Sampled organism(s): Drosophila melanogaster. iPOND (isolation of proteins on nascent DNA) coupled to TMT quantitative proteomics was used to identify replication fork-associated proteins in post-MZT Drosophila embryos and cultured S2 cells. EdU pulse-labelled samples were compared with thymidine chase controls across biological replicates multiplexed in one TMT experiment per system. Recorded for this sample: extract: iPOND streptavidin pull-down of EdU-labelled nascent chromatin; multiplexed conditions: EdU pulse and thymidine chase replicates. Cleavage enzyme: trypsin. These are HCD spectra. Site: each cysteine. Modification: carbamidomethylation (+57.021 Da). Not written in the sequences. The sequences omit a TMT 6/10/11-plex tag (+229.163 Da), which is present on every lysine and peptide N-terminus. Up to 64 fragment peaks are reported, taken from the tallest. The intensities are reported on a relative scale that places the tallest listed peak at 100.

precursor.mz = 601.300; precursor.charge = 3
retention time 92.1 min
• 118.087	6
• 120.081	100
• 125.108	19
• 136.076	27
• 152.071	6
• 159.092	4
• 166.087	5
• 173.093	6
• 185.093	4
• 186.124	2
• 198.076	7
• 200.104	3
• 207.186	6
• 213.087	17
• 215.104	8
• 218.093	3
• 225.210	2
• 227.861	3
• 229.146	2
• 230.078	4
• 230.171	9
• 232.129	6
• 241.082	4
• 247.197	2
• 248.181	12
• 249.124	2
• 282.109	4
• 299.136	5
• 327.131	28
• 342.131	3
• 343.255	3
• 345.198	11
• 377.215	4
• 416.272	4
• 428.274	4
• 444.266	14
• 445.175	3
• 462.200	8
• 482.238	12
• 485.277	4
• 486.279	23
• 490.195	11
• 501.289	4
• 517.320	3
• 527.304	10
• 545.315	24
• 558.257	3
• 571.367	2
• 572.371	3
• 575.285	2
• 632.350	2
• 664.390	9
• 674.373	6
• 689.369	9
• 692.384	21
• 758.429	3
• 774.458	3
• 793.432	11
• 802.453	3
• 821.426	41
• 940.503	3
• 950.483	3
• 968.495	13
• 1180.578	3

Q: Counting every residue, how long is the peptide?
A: 13 residues in total.

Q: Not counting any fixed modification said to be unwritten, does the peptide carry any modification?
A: Negative.

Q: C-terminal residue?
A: The residue is valine (V).

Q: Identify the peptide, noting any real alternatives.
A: DVTFEFPDNYLNV (firm, 99%)

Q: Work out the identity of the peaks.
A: y1 = 118.087; imm F = 120.081; imm Y = 136.076; internal PD-CO = 185.093; internal PD = 213.087; y2-NH3 = 215.104; internal DN = 230.078; whole tag = 230.171; y2 = 232.129; internal TF = 249.124; internal PDN = 327.131; b1 = 345.198; a2 = 416.272; b2 = 444.266; internal PDNY = 490.195; a3 = 517.320; b3-H2O = 527.304; b3 = 545.315; a4 = 664.390; b4-H2O = 674.373; b4 = 692.384; a5 = 793.432; b5 = 821.426; a6 = 940.503; b6-H2O = 950.483; b6 = 968.495; b8 = 1180.578

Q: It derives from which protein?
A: Small ribosomal subunit protein eS7 (RpS7, Q9VA91), residues 182 to 194.

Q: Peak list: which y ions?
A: y1 and y2.

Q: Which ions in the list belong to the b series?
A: b1, b2, b3, b4, b5, b6 and b8.